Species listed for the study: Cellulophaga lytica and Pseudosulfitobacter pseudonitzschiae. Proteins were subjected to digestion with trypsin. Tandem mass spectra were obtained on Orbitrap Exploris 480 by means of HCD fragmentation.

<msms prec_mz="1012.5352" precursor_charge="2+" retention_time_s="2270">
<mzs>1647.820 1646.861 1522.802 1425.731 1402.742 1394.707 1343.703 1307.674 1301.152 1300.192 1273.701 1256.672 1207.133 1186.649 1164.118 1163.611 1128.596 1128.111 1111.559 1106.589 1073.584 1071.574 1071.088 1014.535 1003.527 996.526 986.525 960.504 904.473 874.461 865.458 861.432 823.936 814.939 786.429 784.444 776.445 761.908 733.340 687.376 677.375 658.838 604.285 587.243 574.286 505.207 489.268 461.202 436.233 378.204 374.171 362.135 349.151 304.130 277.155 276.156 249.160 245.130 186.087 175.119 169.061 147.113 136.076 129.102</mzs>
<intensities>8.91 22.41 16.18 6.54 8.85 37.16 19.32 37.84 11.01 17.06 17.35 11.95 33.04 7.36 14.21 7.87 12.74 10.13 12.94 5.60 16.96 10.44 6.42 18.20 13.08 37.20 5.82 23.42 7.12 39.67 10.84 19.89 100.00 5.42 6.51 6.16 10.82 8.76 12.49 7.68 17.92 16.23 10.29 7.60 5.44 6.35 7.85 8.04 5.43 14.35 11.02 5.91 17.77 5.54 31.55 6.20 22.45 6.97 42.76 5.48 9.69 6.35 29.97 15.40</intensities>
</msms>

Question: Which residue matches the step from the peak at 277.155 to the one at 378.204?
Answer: The observed gap, 101.049, agrees with the residue mass of threonine (T), 101.048.

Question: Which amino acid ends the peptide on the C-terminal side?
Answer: K, that is, lysine.

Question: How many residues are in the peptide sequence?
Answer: Residue count: 17.

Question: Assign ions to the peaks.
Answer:
m/z 823.936: y14²⁺
m/z 874.461: y15²⁺
m/z 277.155: b2
m/z 136.076: imm. Y
m/z 960.504: y8
m/z 249.160: a2
m/z 1646.861: y14
m/z 861.432: y7
m/z 1273.701: y11
m/z 1073.584: y9
m/z 129.102: y1-H2O
m/z 378.204: b3
m/z 1003.527: p-H2O²⁺
m/z 733.340: y6
m/z 1256.672: y11-NH3
m/z 374.171: PFE internal
m/z 865.458: y15-H2O²⁺
m/z 1402.742: y12
m/z 461.202: PFES internal
m/z 489.268: y4
m/z 687.376: PFESLI internal
m/z 245.130: PF internal
m/z 147.113: y1
m/z 276.156: y2
m/z 574.286: PFESL internal
m/z 814.939: y14-H2O²⁺

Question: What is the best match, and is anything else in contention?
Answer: YLTPFESLIVKEDNVEK
Assignment confidence: firm, 99%
Runners-up: none in contention

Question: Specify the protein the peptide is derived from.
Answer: OmpA/MotB domain protein (Celly_3258, F0RF59, Cellulophaga lytica), residues 505 to 521.

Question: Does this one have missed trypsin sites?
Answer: 1 (after K11).

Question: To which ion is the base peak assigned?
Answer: It is y14²⁺ at m/z 823.936: the last 14 residues (PFESLIVKEDNVEK), charge 2+.